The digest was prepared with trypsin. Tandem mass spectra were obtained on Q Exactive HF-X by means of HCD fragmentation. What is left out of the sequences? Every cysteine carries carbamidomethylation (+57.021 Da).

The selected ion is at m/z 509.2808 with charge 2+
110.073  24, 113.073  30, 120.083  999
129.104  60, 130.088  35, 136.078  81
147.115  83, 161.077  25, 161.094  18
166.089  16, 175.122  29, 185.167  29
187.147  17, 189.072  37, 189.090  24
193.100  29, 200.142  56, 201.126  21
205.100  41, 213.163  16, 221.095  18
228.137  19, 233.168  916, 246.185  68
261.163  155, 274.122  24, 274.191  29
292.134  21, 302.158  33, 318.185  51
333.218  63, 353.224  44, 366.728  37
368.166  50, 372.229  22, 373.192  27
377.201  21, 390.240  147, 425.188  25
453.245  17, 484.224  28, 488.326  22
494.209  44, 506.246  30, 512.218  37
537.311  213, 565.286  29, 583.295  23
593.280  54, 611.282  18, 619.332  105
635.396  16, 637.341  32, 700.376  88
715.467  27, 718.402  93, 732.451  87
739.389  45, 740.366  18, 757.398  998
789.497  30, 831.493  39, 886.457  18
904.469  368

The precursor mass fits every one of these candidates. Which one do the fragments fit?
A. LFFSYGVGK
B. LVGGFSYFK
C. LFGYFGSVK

Choice C, LFGYFGSVK. Looking at matched b and y ions, we get 4 for A, 3 for B and 10 for C.

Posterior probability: 99%
Peaks accounted for: y1 = 147.115; y2 = 246.185; y3 = 333.218; y4 = 390.240; y5 = 537.311; y6 = 700.376; y7 = 757.398; y8 = 904.469; b2 = 261.163; b3 = 318.185; y1-18 = 129.104; y1-17 = 130.088; y4-18 = 372.229; y7-18 = 739.389; y7-17 = 740.366; y8-18 = 886.457; a2 = 233.168; int GY-28 = 193.100; int FG = 205.100; int GY = 221.095; int FGS-18 = 274.122; int FGS = 292.134; int FGY = 368.166; int GYFG = 425.188; F immonium = 120.083; Y immonium = 136.078
Apparently also in the isolation window: GMIVLEAMR (2+, m/z 510.28): y1 = 175.122; b2 = 189.072; b3 = 302.158; y3 = 377.201; y4 = 506.246; y5 = 619.332; y6 = 718.402; y7 = 831.493